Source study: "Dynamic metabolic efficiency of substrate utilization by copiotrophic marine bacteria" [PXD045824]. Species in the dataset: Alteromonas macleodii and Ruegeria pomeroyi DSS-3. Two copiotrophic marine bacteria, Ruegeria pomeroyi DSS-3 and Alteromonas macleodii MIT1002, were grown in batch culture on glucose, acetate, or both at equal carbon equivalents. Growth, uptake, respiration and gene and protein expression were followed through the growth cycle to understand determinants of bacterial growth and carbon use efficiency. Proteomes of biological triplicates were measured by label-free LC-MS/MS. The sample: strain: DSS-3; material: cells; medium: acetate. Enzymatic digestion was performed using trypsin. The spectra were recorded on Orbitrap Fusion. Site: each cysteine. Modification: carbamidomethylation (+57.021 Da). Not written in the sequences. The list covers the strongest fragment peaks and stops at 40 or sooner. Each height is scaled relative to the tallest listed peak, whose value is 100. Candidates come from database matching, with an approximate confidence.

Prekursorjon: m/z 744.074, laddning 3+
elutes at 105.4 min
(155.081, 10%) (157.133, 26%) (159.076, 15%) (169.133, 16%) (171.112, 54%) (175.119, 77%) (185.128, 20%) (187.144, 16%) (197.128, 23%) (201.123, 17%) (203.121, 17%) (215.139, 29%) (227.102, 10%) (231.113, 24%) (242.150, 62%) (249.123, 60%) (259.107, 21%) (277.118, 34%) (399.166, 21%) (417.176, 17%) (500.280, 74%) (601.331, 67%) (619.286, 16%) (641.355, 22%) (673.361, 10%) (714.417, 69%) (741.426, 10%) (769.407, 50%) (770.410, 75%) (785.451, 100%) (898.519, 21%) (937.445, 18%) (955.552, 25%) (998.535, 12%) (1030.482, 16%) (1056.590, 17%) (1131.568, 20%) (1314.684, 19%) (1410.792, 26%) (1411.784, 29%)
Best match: EFASASVKPSGLTGIALTPLDR
Chance of being right: 90%
Mods: none | Elemental formula: C99H164N26O32 | Calculated monoisotopic mass: 2229.2005 Da | Backbone bonds with an ion: 10 of 21 | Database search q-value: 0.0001 | Source protein: Enoyl-CoA hydratase/isomerase family protein (SPO3700, Q5LM64) | Position in protein: 229-250 | Taxon: Ruegeria pomeroyi | Precursor neutral mass: 2229.200 Da
Fragment ions: y_1 at 175.119 | y_4 at 500.280 | y_5 at 601.331 | y_6 at 714.417 | y_7 at 785.451 | y_8 at 898.519 | y_9 at 955.552 | y_10 at 1056.590 | y_14 at 1410.792 | b_2 at 277.118 | b_2-H2O at 259.107 | b_4-H2O at 417.176 | b_14-H2O at 1314.684 | a_2 at 249.123 | internal IA-CO at 157.133 | internal AS at 159.076 | internal GL at 171.112 | internal IA at 185.128 | internal LT-CO at 187.144 | internal LT-H2O at 197.128 | internal LT at 215.139 | internal GIA at 242.150 | y_14+i at 1411.784